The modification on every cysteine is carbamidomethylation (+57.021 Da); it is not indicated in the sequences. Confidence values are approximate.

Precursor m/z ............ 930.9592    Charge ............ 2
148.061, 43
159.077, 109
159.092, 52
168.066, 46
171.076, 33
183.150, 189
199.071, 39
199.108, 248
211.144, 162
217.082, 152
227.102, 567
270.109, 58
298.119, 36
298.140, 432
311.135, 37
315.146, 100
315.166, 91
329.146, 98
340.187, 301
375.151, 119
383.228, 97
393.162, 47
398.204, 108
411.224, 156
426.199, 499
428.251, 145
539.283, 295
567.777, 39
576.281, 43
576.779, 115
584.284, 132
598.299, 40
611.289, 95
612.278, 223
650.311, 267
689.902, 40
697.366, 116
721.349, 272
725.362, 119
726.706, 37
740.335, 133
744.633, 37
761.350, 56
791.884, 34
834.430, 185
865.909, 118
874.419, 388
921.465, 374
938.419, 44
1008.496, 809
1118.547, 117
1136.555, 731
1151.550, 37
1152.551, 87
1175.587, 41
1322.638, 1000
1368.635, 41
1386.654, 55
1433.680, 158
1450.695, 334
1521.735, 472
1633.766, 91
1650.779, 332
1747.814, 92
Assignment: IPEAQWQSSLARTSSAE
Confidence: 0.99
Alternative assignments: -
Mods: none
Calculated mass: 1859.9014 Da
Intensity explained: 85%
Cleavages seen: 13 of 16
From protein: Fatty acid synthase (Fasn, P19096)
Position in protein: 717-733
Neutral mass: 1859.904 Da
Ion assignments: 148.061 y1 | 393.162 y4 | 650.311 y6 | 721.349 y7 | 834.430 y8 | 921.465 y9 | 1008.496 y10 | 1136.555 y11 | 1322.638 y12 | 1450.695 y13 | 1521.735 y14 | 1650.779 y15 | 1747.814 y16 | 874.419 y16²⁺ | 211.144 b2 | 340.187 b3 | 411.224 b4 | 539.283 b5 | 725.362 b6 | 375.151 y4-H2O | 1118.547 y11-H2O | 1433.680 y13-NH3 | 865.909 y16-NH3²⁺ | 183.150 a2 | 383.228 a4 | 697.366 a6 | 159.077 int SA | 199.108 int PE-CO | 227.102 int PE | 298.140 int PEA | 311.135 int EAQ-H2O | 315.146 int QW | 329.146 int EAQ | 426.199 int PEAQ | 612.278 int PEAQW | 740.335 int PEAQWQ | 159.092 imm W

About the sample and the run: The analysis was done without digesting the sample with a protease. Spectrometer: Q Exactive.